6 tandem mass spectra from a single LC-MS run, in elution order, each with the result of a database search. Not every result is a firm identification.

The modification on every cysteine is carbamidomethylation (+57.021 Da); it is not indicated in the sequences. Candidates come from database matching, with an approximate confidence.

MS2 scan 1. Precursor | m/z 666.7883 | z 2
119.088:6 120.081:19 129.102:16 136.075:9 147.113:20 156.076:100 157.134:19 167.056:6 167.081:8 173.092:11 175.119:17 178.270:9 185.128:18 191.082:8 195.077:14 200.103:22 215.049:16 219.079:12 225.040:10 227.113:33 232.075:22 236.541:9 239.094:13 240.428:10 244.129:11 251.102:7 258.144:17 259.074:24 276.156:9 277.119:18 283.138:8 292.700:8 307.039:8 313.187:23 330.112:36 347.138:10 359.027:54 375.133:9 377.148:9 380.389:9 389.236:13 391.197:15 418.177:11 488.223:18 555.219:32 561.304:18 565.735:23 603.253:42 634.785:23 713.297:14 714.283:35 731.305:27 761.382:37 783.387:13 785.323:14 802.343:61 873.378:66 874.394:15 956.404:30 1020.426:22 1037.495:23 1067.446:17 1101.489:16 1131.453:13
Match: unknown

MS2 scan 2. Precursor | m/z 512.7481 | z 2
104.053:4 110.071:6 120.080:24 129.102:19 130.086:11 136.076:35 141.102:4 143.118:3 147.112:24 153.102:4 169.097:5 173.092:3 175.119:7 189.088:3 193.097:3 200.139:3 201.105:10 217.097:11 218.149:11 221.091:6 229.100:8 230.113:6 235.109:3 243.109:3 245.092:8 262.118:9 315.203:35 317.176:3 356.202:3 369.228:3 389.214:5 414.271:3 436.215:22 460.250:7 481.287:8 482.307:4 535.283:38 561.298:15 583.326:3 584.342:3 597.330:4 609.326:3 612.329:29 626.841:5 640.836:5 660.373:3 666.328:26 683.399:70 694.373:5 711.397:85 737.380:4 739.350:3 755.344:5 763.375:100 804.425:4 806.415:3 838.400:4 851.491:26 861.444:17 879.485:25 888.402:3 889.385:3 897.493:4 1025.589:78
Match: FNPMVSSSR
Assignment confidence: 90%
Close rivals: none
Elemental formula: C43H69N13O14S
Calculated mass: 1023.4808 Da
Mass error: +0.9 ppm
Matched intensity: 27%
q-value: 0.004
Residues the ladder does not order: F1-N2
Ions assigned:
m/z 104.05: imm. M
m/z 120.08: imm. F
m/z 175.12: y1
m/z 245.09: b2-NH3
m/z 262.12: b2
m/z 436.22: y4
m/z 535.28: y5
m/z 666.33: y6
m/z 763.38: y7

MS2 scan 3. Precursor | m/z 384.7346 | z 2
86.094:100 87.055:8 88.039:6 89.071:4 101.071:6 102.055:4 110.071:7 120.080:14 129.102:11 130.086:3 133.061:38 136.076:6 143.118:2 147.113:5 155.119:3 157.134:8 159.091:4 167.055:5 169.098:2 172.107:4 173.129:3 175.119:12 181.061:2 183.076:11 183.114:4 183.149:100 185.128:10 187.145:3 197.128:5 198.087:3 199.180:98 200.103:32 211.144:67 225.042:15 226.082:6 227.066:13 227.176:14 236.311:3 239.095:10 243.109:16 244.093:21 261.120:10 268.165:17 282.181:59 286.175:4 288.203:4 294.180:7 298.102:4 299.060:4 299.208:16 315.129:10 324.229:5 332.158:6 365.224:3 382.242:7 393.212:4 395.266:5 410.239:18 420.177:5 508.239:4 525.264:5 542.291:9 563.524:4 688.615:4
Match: LIPIAQN
Assignment confidence: 60%
Close rivals: none
Ions assigned:
m/z 86.09: imm. L/I
m/z 87.06: imm. N
m/z 101.07: imm. Q
m/z 133.06: y1
m/z 199.18: a2
m/z 227.18: b2
m/z 243.11: y2-H2O
m/z 244.09: y2-NH3
m/z 261.12: y2
m/z 282.18: internal PIA
m/z 315.13: y3-NH3
m/z 324.23: b3
m/z 332.16: y3
m/z 395.27: internal IPIA
m/z 410.24: internal PIAQ
m/z 525.26: y5-NH3
m/z 542.29: y5

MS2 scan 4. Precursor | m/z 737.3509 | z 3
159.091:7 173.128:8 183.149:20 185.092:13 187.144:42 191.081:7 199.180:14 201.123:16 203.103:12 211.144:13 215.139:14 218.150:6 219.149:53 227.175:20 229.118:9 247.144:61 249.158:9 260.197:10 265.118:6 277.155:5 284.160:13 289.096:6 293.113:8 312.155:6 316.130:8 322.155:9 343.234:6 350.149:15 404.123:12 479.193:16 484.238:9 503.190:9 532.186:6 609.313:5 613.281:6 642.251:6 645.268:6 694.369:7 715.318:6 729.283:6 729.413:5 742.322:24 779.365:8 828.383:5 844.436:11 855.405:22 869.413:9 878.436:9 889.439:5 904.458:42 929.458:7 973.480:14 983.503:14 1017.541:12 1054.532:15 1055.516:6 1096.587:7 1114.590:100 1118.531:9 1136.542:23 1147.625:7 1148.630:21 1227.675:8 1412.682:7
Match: no confident match

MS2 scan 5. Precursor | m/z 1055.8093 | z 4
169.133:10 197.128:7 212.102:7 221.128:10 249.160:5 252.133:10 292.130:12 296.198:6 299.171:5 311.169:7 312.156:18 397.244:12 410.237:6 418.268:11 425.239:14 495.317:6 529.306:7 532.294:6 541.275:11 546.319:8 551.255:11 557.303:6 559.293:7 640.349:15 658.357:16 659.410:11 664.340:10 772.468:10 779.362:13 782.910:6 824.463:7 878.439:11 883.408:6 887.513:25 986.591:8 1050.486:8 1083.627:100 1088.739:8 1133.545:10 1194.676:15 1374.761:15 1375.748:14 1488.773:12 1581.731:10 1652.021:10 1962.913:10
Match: not identified

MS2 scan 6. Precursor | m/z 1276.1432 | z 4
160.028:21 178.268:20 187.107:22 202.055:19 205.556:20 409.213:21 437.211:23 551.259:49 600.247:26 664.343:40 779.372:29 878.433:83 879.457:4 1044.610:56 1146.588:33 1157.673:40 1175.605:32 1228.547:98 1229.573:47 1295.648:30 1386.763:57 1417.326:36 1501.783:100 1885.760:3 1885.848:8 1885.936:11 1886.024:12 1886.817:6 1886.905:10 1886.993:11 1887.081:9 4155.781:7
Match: unassigned

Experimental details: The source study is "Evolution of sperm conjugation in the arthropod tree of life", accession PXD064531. Recorded for this sample: organism: Cuerna striata; material: spermatostyles (pooled from several males); extract: SDS-PAGE gel slice, in-gel tryptic digest; fraction: gel slice 3. The proteins underwent trypsin digestion. The mass spectrometer was Orbitrap Fusion Lumos.